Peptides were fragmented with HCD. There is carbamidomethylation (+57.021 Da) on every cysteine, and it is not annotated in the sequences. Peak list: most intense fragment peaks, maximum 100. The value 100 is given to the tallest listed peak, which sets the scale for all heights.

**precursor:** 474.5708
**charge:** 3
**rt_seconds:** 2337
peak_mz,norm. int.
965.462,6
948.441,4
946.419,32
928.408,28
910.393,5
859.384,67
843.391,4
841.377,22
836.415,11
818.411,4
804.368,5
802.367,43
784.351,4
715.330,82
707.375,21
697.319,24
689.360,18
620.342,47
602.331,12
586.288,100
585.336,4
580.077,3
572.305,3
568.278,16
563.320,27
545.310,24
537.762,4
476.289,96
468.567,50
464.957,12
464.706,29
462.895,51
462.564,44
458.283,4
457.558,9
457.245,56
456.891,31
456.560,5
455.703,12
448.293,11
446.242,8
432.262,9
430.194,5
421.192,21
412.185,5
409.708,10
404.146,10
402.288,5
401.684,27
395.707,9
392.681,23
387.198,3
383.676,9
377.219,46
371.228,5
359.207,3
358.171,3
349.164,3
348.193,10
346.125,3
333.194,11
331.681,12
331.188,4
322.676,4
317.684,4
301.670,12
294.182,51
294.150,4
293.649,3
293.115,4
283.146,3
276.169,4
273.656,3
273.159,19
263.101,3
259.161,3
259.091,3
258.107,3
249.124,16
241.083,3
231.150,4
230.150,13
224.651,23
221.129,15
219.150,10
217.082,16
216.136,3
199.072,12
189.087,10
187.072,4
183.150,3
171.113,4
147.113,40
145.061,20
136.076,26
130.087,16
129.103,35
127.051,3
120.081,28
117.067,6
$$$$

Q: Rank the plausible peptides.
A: KTFVSGSEEYFK
Confidence in the match: 99%

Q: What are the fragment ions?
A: 117.067 is int. SG-CO, 120.081 is immonium F, 127.051 is int. SG-H2O, 129.103 is y1-H2O, 130.087 is y1-NH3, 136.076 is immonium Y, 145.061 is int. SG, 147.113 is y1, 189.087 is int. SE-CO, 199.072 is int. SE-H2O, 217.082 is int. SE, 221.129 is int. TF-CO, 230.150 is b2, 241.083 is int. EE-H2O, 249.124 is int. TF, 259.091 is int. EE, 273.159 is b5-H2O^2+, 276.169 is y2-H2O, 293.115 is int. EY, 293.649 is y4^2+, 294.182 is y2, 301.670 is b6-H2O^2+, 346.125 is int. SEE, 348.193 is int. TFV, 349.164 is y5-H2O^2+, 358.171 is y5^2+, 359.207 is b3-H2O, 377.219 is b3, 392.681 is y6-H2O^2+, 401.684 is y6^2+, 409.708 is b8-H2O^2+, 421.192 is y7-H2O^2+, 430.194 is y7^2+, 448.293 is a4, 457.245 is y3, 458.283 is b4-H2O, 464.706 is y8-H2O^2+, 468.567 is precursor-H2O^3+, 476.289 is b4, 545.310 is b5-H2O, 563.320 is b5, 568.278 is y4-H2O, 586.288 is y4, 602.331 is b6-H2O, 620.342 is b6, 689.360 is b7-H2O, 697.319 is y5-H2O, 707.375 is b7, 715.330 is y5, 784.351 is y6-H2O, 802.367 is y6, 818.411 is b8-H2O, 836.415 is b8, 841.377 is y7-H2O, 859.384 is y7, 928.408 is y8-H2O, 946.419 is y8, 948.441 is b9-NH3, 965.462 is b9

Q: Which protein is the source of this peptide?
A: Sodium- and chloride-dependent glycine transporter 2 (SLC6A5, Q9Y345), residues 365 to 376.

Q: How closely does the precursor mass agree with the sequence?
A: The error is +2.2 ppm relative to the theoretical m/z of 474.5698.

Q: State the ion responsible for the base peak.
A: Peak at m/z 586.288, assigned y4: the last 4 residues (EYFK), charge 1+.

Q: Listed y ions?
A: y1, y2, y3, y4, y5, y6, y7 and y8.